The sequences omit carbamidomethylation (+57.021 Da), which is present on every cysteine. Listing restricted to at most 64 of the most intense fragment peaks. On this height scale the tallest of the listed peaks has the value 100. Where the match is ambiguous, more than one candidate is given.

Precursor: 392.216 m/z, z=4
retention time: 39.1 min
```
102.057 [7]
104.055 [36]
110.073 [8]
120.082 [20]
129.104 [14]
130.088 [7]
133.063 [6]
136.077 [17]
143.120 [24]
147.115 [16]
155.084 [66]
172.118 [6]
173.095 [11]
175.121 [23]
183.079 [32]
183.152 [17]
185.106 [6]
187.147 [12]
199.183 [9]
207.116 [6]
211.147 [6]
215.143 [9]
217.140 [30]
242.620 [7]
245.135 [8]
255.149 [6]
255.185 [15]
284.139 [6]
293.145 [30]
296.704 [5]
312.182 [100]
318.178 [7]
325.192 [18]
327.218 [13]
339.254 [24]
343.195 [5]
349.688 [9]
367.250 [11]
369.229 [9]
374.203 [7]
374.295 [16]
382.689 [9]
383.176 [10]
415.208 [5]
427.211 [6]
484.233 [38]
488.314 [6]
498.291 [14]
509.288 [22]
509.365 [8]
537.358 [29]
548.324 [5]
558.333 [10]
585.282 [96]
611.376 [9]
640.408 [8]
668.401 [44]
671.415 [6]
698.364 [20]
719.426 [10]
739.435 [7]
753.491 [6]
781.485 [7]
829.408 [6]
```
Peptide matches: {"EAGIRPIMITGDHR": "99%"}
Modified residues: none | Molecular formula: C66H112N22O20S | Share of listed intensity explained: 56% | Cleavages seen: 7 of 13 | Protein: P-type Ca(2+) transporter (RAK27_10050, A0AAW9K9P9) | Position in protein: 535-548 | Measured neutral mass: 1564.835 Da | Order taken from the database: E1-I7
Peak labels:
```
102.057 [7] [a1]
104.055 [36] [immonium M]
110.073 [8] [immonium H]
120.082 [20] [unassigned]
129.104 [14] [unassigned]
130.088 [7] [unassigned]
133.063 [6] [unassigned]
136.077 [17] [unassigned]
143.120 [24] [unassigned]
147.115 [16] [unassigned]
155.084 [66] [unassigned]
172.118 [6] [unassigned]
173.095 [11] [a2]
175.121 [23] [y1]
183.079 [32] [b2-H2O]
183.152 [17] [internal-PI-CO]
185.106 [6] [unassigned]
187.147 [12] [internal-IT-CO]
199.183 [9] [unassigned]
207.116 [6] [unassigned]
211.147 [6] [internal-PI]
215.143 [9] [internal-IT]
217.140 [30] [internal-IM-CO]
242.620 [7] [y4^2]
245.135 [8] [internal-IM]
255.149 [6] [b5-H2O^2]
255.185 [15] [unassigned]
284.139 [6] [y5-H2O^2]
293.145 [30] [y5^2]
296.704 [5] [unassigned]
312.182 [100] [y2]
318.178 [7] [unassigned]
325.192 [18] [unassigned]
327.218 [13] [internal-GIR]
339.254 [24] [unassigned]
343.195 [5] [unassigned]
349.688 [9] [y6^2]
367.250 [11] [internal-IRP]
369.229 [9] [unassigned]
374.203 [7] [unassigned]
374.295 [16] [unassigned]
382.689 [9] [unassigned]
383.176 [10] [unassigned]
415.208 [5] [y7^2]
427.211 [6] [y3]
484.233 [38] [y4]
488.314 [6] [unassigned]
498.291 [14] [internal-RPIM]
509.288 [22] [b5-H2O]
509.365 [8] [unassigned]
537.358 [29] [unassigned]
548.324 [5] [unassigned]
558.333 [10] [unassigned]
585.282 [96] [y5]
611.376 [9] [unassigned]
640.408 [8] [unassigned]
668.401 [44] [unassigned]
671.415 [6] [unassigned]
698.364 [20] [y6]
719.426 [10] [b7-H2O]
739.435 [7] [unassigned]
753.491 [6] [unassigned]
781.485 [7] [unassigned]
829.408 [6] [y7]
```

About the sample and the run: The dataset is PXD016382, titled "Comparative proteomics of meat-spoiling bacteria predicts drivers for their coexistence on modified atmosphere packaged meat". The digestion used trypsin. How were the spectra acquired? On Q Exactive HF-X, using HCD.